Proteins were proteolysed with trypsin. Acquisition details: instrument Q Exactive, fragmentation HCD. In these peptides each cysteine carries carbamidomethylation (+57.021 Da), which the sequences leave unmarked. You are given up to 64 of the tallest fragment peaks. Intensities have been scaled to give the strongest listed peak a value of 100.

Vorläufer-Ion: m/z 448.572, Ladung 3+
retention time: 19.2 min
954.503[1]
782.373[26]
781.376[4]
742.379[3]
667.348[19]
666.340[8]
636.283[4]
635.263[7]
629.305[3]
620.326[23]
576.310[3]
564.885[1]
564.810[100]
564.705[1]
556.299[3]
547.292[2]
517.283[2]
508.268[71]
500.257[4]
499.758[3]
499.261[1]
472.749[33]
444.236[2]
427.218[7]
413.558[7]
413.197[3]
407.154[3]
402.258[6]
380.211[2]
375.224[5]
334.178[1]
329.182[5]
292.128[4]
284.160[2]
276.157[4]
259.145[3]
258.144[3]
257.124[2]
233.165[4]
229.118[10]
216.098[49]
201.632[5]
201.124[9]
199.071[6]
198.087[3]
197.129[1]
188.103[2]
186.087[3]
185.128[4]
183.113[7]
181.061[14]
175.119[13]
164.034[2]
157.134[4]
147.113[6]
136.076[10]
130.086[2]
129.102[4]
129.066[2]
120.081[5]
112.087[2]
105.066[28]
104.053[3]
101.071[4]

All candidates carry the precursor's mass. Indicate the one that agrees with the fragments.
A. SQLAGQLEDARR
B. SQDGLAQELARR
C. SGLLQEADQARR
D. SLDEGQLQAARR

Option A. Matched b and y ions: 12 for A, 5 for B, 4 for C and 4 for D.

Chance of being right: 99%
Marked peaks: immonium Q at 101.071 | immonium R-17 at 112.087 | internal AG at 129.066 | internal LA-28 at 157.134 | y1 at 175.119 | internal LA at 185.128 | internal GQ at 186.087 | a2 at 188.103 | b2-18 at 198.087 | b2-17 at 199.071 | y3^2 at 201.632 | b2 at 216.098 | internal AGQ at 257.124 | y4^2 at 259.145 | b3 at 329.182 | y6^2 at 380.211 | y3 at 402.258 | y7^2 at 444.236 | y8^2 at 472.749 | y9-18^2 at 499.261 | y9-17^2 at 499.758 | y4-17 at 500.257 | y9^2 at 508.268 | y4 at 517.283 | y10-17^2 at 556.299 | y10^2 at 564.810 | y11-17^2 at 620.326 | y5-17 at 629.305 | y6-17 at 742.379